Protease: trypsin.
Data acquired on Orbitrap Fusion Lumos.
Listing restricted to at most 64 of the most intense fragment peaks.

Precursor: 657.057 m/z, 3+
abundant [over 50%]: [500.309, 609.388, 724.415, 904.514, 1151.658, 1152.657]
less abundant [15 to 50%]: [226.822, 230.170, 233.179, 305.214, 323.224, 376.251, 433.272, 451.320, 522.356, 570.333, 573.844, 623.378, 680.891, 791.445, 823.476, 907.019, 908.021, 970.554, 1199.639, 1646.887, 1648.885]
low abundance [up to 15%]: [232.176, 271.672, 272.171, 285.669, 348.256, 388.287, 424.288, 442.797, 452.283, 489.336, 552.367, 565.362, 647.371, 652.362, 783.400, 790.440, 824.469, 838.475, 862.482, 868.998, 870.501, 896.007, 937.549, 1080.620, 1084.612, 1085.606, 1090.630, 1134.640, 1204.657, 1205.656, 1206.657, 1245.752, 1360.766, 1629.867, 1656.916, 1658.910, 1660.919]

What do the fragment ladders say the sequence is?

Precursor (3+) at m/z 657.057: neutral mass 1968.149 Da.

y-ion ladder, read starting at the C-terminus, from H2O plus a proton (19.018):
y1 451.320: +432.302 = K(+304.21)
y2 552.367: +101.047 = T
y3 609.388: +57.021 = G
y4 724.415: +115.027 = perhaps D
y5 823.476: +99.061 = V
y6 970.554: +147.078 = F
Intact peptide (MH+) less the final y ion: 998.60 = a gap, not read here

Starting from a proton (1.007), the b series reads from the N-terminus:
b1 452.283: +451.276 = F with the terminal +304.21
b? 1245.752: +793.469 = a gap, not read here
b? 1360.766: +115.014 = perhaps D
Subtract the last b ion from the whole peptide (MH+, less water): 590.38 = a gap, not read here

Given the precursor mass, the b ion at 452.283 and the y ion at 970.554 break bonds that are 547.33 apart: a gap that fits D + K(+304.21) (order open)

Together the steps give [TMTpro]-F{547.33}FV{115.014}GTK[TMTpro], with each open stretch written as its mass.

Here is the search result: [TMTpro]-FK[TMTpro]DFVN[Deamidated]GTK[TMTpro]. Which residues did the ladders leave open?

K[TMTpro]D weighs 547.329, for the gap of 547.33.
N[Deamidated] weighs 115.027, for the gap of 115.014.
Whole peptide: calculated 1968.150 Da, measured 1968.149.

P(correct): 99%
Fragment assignments:
305.21: tag ion
424.29: a1
442.80: b2²⁺
451.32: y1
452.28: b1
500.31: b3²⁺
552.37: y2
573.84: b4²⁺
609.39: y3
623.38: b5²⁺
680.89: b6²⁺
724.42: y4
823.48: y5
970.55: y6
1245.75: b5
1360.77: b6